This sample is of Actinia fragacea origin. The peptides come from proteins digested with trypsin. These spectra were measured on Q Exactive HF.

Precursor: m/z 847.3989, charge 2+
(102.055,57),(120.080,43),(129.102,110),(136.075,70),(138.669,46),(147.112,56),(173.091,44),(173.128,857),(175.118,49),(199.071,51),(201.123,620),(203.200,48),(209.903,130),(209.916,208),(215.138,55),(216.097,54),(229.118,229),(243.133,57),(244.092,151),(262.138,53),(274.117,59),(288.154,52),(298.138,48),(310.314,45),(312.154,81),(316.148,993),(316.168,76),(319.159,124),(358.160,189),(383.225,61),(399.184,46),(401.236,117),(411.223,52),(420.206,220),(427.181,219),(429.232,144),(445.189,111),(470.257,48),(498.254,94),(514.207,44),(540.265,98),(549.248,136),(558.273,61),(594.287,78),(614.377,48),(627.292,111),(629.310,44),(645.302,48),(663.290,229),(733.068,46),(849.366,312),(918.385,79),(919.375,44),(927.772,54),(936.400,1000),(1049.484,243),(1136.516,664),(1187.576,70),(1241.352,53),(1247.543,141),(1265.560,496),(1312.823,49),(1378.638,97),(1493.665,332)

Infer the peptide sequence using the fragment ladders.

Since the precursor at m/z 847.3989 has charge 2+, its neutral mass is 1692.783 Da.

y series read C-terminus first; origin at water plus a proton (19.018):
y1 147.112: +128.094 = K
y2 262.138: +115.026 = D
y3 319.159: +57.021 = G
y4 420.206: +101.047 = T
y5 549.248: +129.042 = E
y6 663.290: +114.042 = N
y7 849.366: +186.076 = W
y8 936.400: +87.034 = S
y9 1049.484: +113.084 = L/I
y10 1136.516: +87.032 = S
y11 1265.560: +129.044 = E
y12 1378.638: +113.078 = L/I
y13 1493.665: +115.027 = D
Step from the last y ion to MH+: 200.13 = a gap (could be L/I + S, or T + V, in either order)

b ladder, starting at 1.007 for a proton, read from the N-terminus:
b2 201.123: +200.116 = a gap (could be L/I + S, or T + V, in either order)
b3 316.148: +115.025 = D
b4 429.232: +113.084 = L/I
b5 558.273: +129.041 = E
b6 645.302: +87.029 = S

Reading, N- to C-terminus: [200.116 Da]DLESLSWNETGDK (unresolved stretches are given as masses). L is written for L/I.

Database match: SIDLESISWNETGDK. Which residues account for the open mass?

200.116: SI, 200.116 by calculation
The peptide's calculated mass is 1692.784 Da.

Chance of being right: 99%
Marked peaks: 147.112: y1; 262.138: y2; 319.159: y3; 420.206: y4; 549.248: y5; 663.290: y6; 849.366: y7; 936.400: y8; 1049.484: y9; 1136.516: y10; 1265.560: y11; 1378.638: y12; 1493.665: y13; 201.123: b2; 316.148: b3; 429.232: b4; 558.273: b5; 645.302: b6; 129.102: y1-H2O; 918.385: y8-H2O; 919.375: y8-NH3; 1247.543: y11-H2O; 298.138: b3-H2O; 411.223: b4-H2O; 540.265: b5-H2O; 627.292: b6-H2O; 173.128: a2; 288.154: a3; 401.236: a4; 215.138: int LE-CO; 216.097: int NE-CO; 229.118: int ID; 243.133: int LE; 244.092: int NE; 274.117: int SW; 358.160: int DLE; 445.189: int DLES; 102.055: immonium E